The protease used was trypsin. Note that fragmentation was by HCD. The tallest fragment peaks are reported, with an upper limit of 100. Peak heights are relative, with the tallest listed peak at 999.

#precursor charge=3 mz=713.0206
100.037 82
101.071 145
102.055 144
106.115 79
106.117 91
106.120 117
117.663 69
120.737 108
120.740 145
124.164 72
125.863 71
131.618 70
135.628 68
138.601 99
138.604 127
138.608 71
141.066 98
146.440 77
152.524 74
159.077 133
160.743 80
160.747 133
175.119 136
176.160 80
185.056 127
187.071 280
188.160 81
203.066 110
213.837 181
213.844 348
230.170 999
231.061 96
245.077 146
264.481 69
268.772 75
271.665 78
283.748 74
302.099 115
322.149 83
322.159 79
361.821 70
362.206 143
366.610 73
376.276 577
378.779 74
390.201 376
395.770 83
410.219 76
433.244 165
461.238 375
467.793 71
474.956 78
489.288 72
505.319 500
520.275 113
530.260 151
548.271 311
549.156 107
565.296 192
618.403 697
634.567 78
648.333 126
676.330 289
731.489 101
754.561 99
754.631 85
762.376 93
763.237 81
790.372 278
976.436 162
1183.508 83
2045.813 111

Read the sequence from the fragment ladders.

The neutral mass calculated from the precursor m/z 713.0206 and charge 3+ is 2136.040 Da.

y series from the C-terminal end, starting value H2O + H+ (19.018):
y1 376.276: +357.258 = K(+229.16)
y2 505.319: +129.043 = E
y3 618.403: +113.084 = L/I
y4 731.489: +113.086 = L/I
Between the last y ion and the whole peptide (MH+): 1405.56 = a gap of unknown composition

b ladder as read from the N-terminus, with a proton (1.007) as the base:
b1 390.201: +389.194 = C(+57.02) with the terminal +229.16
b2 461.238: +71.037 = A
b3 548.271: +87.033 = S
b4 676.330: +128.059 = Q
b5 790.372: +114.042 = N
b 976.436: +186.064 = a gap consistent with W, or A + D, or E + G

Given the precursor mass, the b ion at 976.436 and the y ion at 731.489 break bonds that are 430.13 apart: a gap of unknown composition

So far the sequence reads [TMT6plex]-C[Carbamidomethyl]ASQN[186.064][430.13]LLEK[TMT6plex], with masses in place of the unread parts. L stands for leucine or isoleucine, which have the same mass.

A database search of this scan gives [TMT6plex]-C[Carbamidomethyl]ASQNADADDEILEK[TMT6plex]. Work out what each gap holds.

186.064 Da is AD, whose residues add up to 186.064.
430.13 Da is ADDE, whose residues add up to 430.134.
The whole peptide comes to 2136.041 Da, against 2136.040 measured.

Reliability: high, 99%
Interpreted peaks: intact tag at 230.170, y3 at 618.403, y1 at 376.276, y2 at 505.319, b1 at 390.201, b2 at 461.238, b3 at 548.271, b4 at 676.330, b5 at 790.372, a2 at 433.244, b7 at 976.436, b3-H2O at 530.260, immonium Q at 101.071, immonium E at 102.055, a1 at 362.206, a4 at 648.333, internal-DAD at 302.099, a3 at 520.275, y4 at 731.489, a5 at 762.376